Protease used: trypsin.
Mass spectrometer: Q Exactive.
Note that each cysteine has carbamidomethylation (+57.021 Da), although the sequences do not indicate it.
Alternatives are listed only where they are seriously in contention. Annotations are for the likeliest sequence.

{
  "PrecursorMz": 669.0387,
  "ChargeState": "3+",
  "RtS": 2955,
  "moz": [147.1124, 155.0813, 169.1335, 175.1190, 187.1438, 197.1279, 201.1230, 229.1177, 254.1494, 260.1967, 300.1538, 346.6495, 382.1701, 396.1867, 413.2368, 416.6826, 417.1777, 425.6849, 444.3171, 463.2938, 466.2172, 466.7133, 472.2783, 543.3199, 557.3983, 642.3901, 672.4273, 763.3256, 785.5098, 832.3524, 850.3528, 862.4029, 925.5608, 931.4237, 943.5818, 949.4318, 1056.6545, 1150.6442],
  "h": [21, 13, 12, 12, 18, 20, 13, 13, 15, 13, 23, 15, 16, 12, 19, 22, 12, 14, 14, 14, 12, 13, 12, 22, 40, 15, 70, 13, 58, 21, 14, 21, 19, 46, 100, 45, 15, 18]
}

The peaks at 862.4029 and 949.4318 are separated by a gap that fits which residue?
The interval measures 87.0289 and matches serine (S), residue mass 87.0320.

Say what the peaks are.
943.5818  y9
672.4273  y6
785.5098  y7
931.4237  b9-H2O
949.4318  b9
557.3983  y5
300.1538  DIA internal
862.4029  b8
147.1124  y1
197.1279  b2
925.5608  y9-H2O
413.2368  IDIA internal
187.1438  y3++
1056.6545  y10
444.3171  y4
260.1967  y2
201.1230  SL internal
229.1177  ID internal
466.2172  b9-H2O++
169.1335  a2
396.1867  b7++

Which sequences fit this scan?
VPIDHDNASLGTIDIALLK
Assignment confidence: firm, 99%